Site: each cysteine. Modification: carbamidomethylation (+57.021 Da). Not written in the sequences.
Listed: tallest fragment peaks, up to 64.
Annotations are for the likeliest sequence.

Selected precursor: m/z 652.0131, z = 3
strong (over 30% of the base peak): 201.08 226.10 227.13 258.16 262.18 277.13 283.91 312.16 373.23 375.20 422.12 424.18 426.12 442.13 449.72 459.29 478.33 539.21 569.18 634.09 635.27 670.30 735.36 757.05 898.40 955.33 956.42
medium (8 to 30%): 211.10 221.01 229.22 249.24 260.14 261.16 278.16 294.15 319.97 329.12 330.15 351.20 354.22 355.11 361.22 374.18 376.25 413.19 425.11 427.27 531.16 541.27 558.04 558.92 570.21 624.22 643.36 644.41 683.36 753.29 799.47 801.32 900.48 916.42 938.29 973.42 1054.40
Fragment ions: 955.33 is y8; 539.21 is b5; 478.33 is y8++; 442.13 is b4; 898.40 is y7; 201.08 is b2; 449.72 is y7++; 956.42 is y8 13C; 757.05 is y13++; 670.30 is y5; 1054.40 is y9; 801.32 is y6; 900.48 is b8; 753.29 is b7; 541.27 is y4; 329.12 is b3
Putative peptide: SLKLPITFVGPMENHDR (secure, 99%)
Modifications: none | Theoretical neutral mass: 1953.0142 Da | Precursor mass error: +1.7 ppm | Share of listed intensity explained: 35% | Bond coverage: 11 of 16 | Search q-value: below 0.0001 | From protein: Uncharacterized protein YtoQ (ytoQ, O34305) | Position in protein: 25-41 | Organism: Bacillus subtilis | Measured neutral mass: 1953.017 Da | Order taken from the database: S1-L2, I6-T7, N14-R17

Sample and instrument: Sample origin: Bacillus subtilis subsp. subtilis NCIB 3610 = ATCC 6051 = DSM 10. Experimental condition: strain: NCIB 3610; material: pellicle biofilm cells; time: 28 h. Enzyme: trypsin. The spectra were recorded with HCD fragmentation. Fragment m/z values are accurate only to about 0.5.